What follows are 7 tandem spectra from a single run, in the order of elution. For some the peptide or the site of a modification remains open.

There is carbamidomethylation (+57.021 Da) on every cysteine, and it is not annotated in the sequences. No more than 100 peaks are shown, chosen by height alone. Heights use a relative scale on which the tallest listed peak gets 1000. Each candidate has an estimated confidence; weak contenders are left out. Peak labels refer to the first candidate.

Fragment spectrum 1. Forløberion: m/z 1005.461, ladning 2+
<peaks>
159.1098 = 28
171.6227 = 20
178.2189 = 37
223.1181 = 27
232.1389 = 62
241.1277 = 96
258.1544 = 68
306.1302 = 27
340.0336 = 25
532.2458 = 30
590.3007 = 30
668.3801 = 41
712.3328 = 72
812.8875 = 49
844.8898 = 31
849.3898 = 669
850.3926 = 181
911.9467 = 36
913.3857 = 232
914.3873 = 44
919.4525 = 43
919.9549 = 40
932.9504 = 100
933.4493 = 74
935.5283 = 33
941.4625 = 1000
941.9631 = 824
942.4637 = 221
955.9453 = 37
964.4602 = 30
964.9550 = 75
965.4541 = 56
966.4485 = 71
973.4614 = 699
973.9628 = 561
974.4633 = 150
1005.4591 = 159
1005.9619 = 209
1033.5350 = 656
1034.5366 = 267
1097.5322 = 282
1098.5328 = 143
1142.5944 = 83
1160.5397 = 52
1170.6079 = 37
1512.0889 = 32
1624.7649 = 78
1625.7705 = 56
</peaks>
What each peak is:
- 232.1389: y2
- 532.2458: y6
- 913.3857: y9
- 258.1544: b2
- 1097.5322: b10
- 712.3328: y8-CH4SO
- 849.3898: y9-CH4SO
- 1160.5397: y12-CH4SO
- 241.1277: b2-NH3
- 1033.5350: b10-CH4SO
- 973.4614: parent-CH4SO++
- 1005.4591: parent++
- 850.3926: y9-CH4SO isotope
- 914.3873: y9 isotope
- 973.9628: parent-CH4SO++ isotope
- 974.4633: parent-CH4SO++ 2nd isotope
- 1005.9619: parent++ isotope
- 1034.5366: b10-CH4SO isotope
- 1098.5328: b10 isotope
Candidate: TRPVAM[Oxidation]NPVDHPM[Oxidation]GGGEGR
How sure: 60%
Alternatives: none close

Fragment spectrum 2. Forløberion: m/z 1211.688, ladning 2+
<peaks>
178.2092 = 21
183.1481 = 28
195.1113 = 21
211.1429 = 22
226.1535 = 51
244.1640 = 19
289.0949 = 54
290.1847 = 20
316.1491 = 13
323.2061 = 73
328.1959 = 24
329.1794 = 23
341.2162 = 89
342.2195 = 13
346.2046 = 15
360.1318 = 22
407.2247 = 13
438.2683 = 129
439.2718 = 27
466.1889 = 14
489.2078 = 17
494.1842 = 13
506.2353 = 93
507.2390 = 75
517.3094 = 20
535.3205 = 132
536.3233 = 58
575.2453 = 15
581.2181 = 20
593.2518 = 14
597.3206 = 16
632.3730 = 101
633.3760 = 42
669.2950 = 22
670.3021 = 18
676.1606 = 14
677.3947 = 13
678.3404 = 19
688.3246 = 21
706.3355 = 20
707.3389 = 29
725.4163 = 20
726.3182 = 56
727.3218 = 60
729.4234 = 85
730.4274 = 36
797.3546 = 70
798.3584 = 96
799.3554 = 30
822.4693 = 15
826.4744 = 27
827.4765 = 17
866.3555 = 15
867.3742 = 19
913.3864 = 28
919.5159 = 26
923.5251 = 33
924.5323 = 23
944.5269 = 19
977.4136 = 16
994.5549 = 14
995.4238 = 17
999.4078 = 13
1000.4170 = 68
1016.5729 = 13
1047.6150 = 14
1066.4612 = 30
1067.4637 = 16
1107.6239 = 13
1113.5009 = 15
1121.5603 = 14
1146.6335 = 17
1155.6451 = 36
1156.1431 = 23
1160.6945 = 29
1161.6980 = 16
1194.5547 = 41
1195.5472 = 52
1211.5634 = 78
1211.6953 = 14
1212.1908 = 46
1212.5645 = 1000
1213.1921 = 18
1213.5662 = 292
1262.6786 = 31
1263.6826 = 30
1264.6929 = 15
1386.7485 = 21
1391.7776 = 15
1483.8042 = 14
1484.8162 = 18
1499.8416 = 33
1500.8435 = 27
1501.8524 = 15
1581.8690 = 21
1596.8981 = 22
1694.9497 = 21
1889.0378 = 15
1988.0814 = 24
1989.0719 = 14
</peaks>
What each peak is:
- 244.1640: y2
- 341.2162: y3
- 438.2683: y4
- 535.3205: y5
- 632.3730: y6
- 729.4234: y7
- 826.4744: y8
- 923.5251: y9
- 1262.6786: y12
- 211.1429: b2
- 919.5159: b8
- 1160.6945: b10
- 1499.8416: b13
- 1596.8981: b14
- 944.5269: b17++
- 226.1535: y2-H2O
- 323.2061: y3-H2O
- 1146.6335: y21-NH3++
- 290.1847: b3-H2O
- 677.3947: b12-H2O++
- 183.1481: a2
- 597.3206: int PKEEI
- 725.4163: int PKEEIK
- 342.2195: y3 isotope
- 439.2718: y4 isotope
- 536.3233: y5 isotope
- 633.3760: y6 isotope
- 730.4274: y7 isotope
- 827.4765: y8 isotope
- 924.5323: y9 isotope
- 1161.6980: b10 isotope
- 1263.6826: y12 isotope
- 1264.6929: y12 2nd isotope
- 1500.8435: b13 isotope
- 1501.8524: b13 2nd isotope
Candidate: LPPKPKEEIKPNQPPPPPPPPK
How sure: 99%
Alternatives: none close
Taxon: Flavobacterium johnsoniae

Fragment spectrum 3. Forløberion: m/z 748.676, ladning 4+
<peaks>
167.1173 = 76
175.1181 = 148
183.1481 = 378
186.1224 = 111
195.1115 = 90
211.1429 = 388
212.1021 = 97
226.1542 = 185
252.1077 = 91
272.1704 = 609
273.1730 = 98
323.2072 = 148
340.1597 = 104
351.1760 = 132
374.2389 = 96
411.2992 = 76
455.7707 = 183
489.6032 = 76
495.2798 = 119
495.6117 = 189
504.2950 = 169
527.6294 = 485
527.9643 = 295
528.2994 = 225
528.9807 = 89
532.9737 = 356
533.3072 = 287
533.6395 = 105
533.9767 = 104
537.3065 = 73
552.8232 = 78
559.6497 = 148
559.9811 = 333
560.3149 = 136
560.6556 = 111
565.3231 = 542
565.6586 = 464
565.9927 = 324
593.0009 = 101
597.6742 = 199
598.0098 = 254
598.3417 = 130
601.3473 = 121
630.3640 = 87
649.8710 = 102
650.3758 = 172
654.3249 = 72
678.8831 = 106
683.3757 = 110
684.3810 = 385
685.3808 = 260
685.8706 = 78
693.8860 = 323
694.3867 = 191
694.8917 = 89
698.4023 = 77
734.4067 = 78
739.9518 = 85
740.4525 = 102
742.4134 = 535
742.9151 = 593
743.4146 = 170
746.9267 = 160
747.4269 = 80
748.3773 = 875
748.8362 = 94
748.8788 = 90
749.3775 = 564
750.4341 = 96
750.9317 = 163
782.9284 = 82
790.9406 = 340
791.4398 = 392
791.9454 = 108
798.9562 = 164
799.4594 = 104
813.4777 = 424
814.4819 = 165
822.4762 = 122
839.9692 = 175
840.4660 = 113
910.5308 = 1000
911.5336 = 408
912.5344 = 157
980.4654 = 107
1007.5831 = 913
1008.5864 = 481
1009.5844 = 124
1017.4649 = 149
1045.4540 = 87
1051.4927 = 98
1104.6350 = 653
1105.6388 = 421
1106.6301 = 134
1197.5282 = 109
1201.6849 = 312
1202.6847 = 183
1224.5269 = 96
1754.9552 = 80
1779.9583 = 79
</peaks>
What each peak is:
- 374.2389: y3
- 813.4777: y7
- 910.5308: y8
- 455.7707: y8++
- 1007.5831: y9
- 504.2950: y9++
- 1104.6350: y10
- 552.8232: y10++
- 1201.6849: y11
- 601.3473: y11++
- 649.8710: y12++
- 698.4023: y13++
- 746.9267: y14++
- 211.1429: b2
- 750.4341: b13++
- 798.9562: b14++
- 532.9737: b14+++
- 565.3231: b15+++
- 597.6742: b16+++
- 183.1481: a2
- 167.1173: int PP-CO
- 195.1115: int PP
- 212.1021: int PN
- 226.1542: int PK
- 323.2072: int PPK
- 340.1597: int PNQ
- 533.3072: b14+++ isotope
- 533.6395: b14+++ 2nd isotope
- 533.9767: b14+++ 3rd isotope
- 565.6586: b15+++ isotope
- 565.9927: b15+++ 2nd isotope
- 598.0098: b16+++ isotope
- 598.3417: b16+++ 2nd isotope
- 747.4269: y14++ isotope
- 750.9317: b13++ isotope
- 799.4594: b14++ isotope
- 814.4819: y7 isotope
- 911.5336: y8 isotope
- 912.5344: y8 2nd isotope
- 1008.5864: y9 isotope
- 1009.5844: y9 2nd isotope
- 1105.6388: y10 isotope
- 1202.6847: y11 isotope
Candidate: LPPKPKEEIKPNQPPPPPPPPKVDQVK
How sure: 90%
Alternatives: none close
Taxon: Flavobacterium johnsoniae

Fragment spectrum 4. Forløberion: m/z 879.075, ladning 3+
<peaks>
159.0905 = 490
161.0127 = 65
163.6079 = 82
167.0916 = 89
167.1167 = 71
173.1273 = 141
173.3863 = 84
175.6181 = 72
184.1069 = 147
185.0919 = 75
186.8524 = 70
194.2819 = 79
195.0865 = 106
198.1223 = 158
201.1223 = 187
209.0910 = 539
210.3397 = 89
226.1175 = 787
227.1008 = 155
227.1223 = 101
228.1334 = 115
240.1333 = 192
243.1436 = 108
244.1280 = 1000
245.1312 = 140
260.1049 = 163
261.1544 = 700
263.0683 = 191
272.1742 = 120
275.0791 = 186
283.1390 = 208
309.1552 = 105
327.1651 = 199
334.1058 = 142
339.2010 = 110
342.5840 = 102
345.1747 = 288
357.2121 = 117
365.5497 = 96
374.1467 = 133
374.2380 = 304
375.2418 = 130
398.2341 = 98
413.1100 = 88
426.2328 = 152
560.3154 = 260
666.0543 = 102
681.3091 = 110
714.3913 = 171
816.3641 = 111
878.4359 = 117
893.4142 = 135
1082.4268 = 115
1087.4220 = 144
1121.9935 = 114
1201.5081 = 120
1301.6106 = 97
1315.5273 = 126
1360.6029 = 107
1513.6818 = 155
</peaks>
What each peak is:
- 261.1544: y2
- 374.2380: y3
- 560.3154: y4
- 893.4142: y7
- 244.1280: b2
- 345.1747: b3
- 243.1436: y2-H2O
- 357.2121: y3-NH3
- 714.3913: y6-CH4SO
- 816.3641: y13-NH3++
- 226.1175: b2-H2O
- 227.1008: b2-NH3
- 327.1651: b3-H2O
- 426.2328: b4-H2O
- 167.0916: int GH-CO
- 173.1273: int TV-CO
- 195.0865: int GH
- 201.1223: int TV
- 228.1334: int NI
- 260.1049: int VC
- 263.0683: int DM[Oxidation]
- 275.0791: int CN
- 334.1058: int DM[Oxidation]A
- 374.1467: int VCN
- 159.0905: imm. W
- 227.1223: b2-H2O isotope
- 245.1312: b2 isotope
- 375.2418: y3 isotope
Candidate: DKTVVCNIGHFDNEIDM[Oxidation]AWLNK
How sure: 90%
Alternatives: none close
Taxon: Flavobacterium johnsoniae

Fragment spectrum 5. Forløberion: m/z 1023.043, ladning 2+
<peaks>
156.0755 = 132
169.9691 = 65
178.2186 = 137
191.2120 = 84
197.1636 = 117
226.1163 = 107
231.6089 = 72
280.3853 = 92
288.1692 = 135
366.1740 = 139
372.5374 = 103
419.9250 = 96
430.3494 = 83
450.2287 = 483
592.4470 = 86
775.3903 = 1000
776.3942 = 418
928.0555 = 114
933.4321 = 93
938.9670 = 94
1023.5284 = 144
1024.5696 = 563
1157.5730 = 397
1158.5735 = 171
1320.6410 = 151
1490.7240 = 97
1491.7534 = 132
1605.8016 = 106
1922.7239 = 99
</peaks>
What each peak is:
- 450.2287: y4
- 775.3903: y7
- 1157.5730: y11
- 1320.6410: y12
- 776.3942: y7 isotope
- 1158.5735: y11 isotope
Candidate: KIAELGIYPAVDPLDSTSR
How sure: 90%
Alternatives: none close
Taxon: Flavobacterium johnsoniae

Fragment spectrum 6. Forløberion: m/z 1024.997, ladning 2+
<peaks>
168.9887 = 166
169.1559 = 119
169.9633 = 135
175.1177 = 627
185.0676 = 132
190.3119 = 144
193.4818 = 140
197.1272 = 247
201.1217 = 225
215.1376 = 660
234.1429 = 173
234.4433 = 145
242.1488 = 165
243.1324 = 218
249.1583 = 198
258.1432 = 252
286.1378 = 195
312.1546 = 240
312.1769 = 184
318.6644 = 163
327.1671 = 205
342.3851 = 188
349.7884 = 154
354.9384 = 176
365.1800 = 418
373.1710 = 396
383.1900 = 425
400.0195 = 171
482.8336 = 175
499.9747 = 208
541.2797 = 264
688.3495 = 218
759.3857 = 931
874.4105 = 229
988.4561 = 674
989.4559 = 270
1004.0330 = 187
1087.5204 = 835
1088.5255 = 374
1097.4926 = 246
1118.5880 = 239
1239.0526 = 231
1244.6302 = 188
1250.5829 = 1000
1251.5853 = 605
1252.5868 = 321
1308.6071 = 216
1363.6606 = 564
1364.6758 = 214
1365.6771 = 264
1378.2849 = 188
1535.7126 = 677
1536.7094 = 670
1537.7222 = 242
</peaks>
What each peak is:
- 175.1177: y1
- 312.1769: y2
- 541.2797: y5
- 688.3495: y6
- 759.3857: y7
- 874.4105: y8
- 988.4561: y9
- 1087.5204: y10
- 1250.5829: y11
- 1363.6606: y12
- 1535.7126: y14
- 243.1324: b2
- 383.1900: b4-H2O
- 215.1376: a2
- 201.1217: int SL
- 258.1432: int SLG
- 286.1378: int LGD
- 373.1710: int SLGD
- 989.4559: y9 isotope
- 1088.5255: y10 isotope
- 1251.5853: y11 isotope
- 1252.5868: y11 2nd isotope
- 1364.6758: y12 isotope
- 1365.6771: y12 2nd isotope
- 1536.7094: y14 isotope
- 1537.7222: y14 2nd isotope
Candidate: ELASLGDIYVNDAFGTAHR
How sure: 99%
Alternatives: none close
Taxon: Flavobacterium johnsoniae

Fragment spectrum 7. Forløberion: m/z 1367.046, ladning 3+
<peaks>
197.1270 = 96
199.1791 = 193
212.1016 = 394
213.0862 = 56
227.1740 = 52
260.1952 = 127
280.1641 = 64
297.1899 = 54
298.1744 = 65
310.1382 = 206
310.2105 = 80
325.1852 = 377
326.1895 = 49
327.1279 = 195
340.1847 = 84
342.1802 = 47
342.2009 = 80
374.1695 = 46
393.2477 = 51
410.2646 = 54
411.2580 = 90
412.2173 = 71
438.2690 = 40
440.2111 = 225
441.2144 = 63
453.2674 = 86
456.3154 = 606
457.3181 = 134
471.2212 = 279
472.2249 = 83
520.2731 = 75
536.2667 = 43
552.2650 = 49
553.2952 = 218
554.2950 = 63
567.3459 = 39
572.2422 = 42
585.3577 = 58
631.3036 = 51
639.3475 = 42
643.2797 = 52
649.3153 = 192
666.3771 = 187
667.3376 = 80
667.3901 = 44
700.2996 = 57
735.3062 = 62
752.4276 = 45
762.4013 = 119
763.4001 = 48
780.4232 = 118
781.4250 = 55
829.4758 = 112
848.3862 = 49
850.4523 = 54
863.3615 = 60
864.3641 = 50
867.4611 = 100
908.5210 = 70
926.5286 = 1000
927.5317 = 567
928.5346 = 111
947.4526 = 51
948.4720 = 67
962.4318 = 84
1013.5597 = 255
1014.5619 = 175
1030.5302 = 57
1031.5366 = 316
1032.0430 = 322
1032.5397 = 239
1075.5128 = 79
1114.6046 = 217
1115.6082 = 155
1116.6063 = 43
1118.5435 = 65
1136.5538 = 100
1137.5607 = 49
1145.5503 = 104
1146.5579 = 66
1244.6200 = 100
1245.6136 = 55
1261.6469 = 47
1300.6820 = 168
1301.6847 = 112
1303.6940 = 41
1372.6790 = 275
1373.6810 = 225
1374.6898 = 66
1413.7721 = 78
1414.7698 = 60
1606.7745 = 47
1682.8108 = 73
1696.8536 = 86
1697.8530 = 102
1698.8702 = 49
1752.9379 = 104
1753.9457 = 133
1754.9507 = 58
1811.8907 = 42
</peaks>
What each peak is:
- 260.1952: y2
- 456.3154: y4
- 585.3577: y5
- 829.4758: y7
- 926.5286: y8
- 1013.5597: y9
- 1114.6046: y10
- 1300.6820: y11
- 1413.7721: y12
- 1752.9379: y15
- 1031.5366: y18++
- 227.1740: b2
- 342.2009: b3
- 553.2952: b5
- 666.3771: b6
- 567.3459: y5-H2O
- 908.5210: y8-H2O
- 1372.6790: y24-NH3++
- 536.2667: b5-NH3
- 199.1791: a2
- 197.1270: int PV
- 212.1016: int PN
- 213.0862: int DP
- 280.1641: int PTV-H2O
- 298.1744: int PTV
- 310.1382: int PPD
- 310.2105: int PVI
- 325.1852: int PNL
- 327.1279: int DPN
- 340.1847: int PLE
- 342.1802: int PPF
- 374.1695: int PFE
- 411.2580: int LPTV
- 440.2111: int IDPN
- 453.2674: int PLEL
- 471.2212: int PPFE
- 520.2731: int PPDPL
- 552.2650: int PDPLE
- 639.3475: int PLELW
- 649.3153: int PPDPLE
- 667.3376: int PPFEPV
- 326.1895: int PNL isotope
- 441.2144: int IDPN isotope
- 457.3181: y4 isotope
- 472.2249: int PPFE isotope
- 554.2950: b5 isotope
- 927.5317: y8 isotope
- 928.5346: y8 2nd isotope
- 1014.5619: y9 isotope
- 1032.0430: y18++ isotope
- 1032.5397: y18++ 2nd isotope
- 1115.6082: y10 isotope
- 1116.6063: y10 2nd isotope
- 1301.6847: y11 isotope
- 1414.7698: y12 isotope
- 1753.9457: y15 isotope
- 1754.9507: y15 2nd isotope
Candidate: IIDPNLPTVLVYGHYDVQPPDPLELWTSPPFEPVIK
How sure: 90%
Alternatives: none close
Taxon: Flavobacterium johnsoniae

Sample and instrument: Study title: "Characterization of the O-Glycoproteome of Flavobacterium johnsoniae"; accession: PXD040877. The origin of the sample is Flavobacterium johnsoniae UW101. Sample details: strain: UW101; material: soluble fraction; extract: SDS-PAGE gel bands, trypsin digest. Proteins were digested with trypsin. These spectra were measured on Orbitrap Fusion Lumos.